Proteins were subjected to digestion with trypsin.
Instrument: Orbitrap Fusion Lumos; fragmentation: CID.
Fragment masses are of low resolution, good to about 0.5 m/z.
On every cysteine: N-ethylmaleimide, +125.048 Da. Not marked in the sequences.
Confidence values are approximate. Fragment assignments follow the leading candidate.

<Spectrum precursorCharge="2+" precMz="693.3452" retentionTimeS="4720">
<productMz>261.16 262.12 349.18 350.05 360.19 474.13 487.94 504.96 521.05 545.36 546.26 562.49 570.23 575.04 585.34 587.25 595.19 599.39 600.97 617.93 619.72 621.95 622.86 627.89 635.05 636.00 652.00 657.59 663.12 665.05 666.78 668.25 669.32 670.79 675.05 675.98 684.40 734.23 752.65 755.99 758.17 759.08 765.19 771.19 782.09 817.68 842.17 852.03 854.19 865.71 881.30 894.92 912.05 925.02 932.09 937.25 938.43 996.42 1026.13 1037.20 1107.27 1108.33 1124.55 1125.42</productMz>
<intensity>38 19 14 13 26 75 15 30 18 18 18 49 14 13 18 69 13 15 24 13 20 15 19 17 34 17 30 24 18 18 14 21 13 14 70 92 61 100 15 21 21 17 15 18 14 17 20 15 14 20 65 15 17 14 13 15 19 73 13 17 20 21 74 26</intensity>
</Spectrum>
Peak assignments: 261.16: y3 +GGK, 360.19: y4 +V, 474.13: y5 +N, 587.25: y6 +L, 734.23: y7 +F, 881.30: y8 +F, 996.42: y9 +D, 1124.55: y10 +Q, 562.49: y10 2+, 619.72: y11 2+ +N, 504.96: b4, 652.00: b5 +F, 570.23: y6-NH3, 487.94: b4-NH3, 635.05: b5-NH3, 1108.33: b9-NH3, 684.40: p-H2O 2+, 636.00: b5-NH3 13C
Sequence: FNQDFFLNVGGK
Match probability: 99%
Other possibilities: n/a
Chemical formula: C65H92N16O18
Calculated mass: 1384.6776 Da
Mass error: -1.2 ppm
Share of listed intensity explained: 47%
Order not shown by the fragments: G10-K12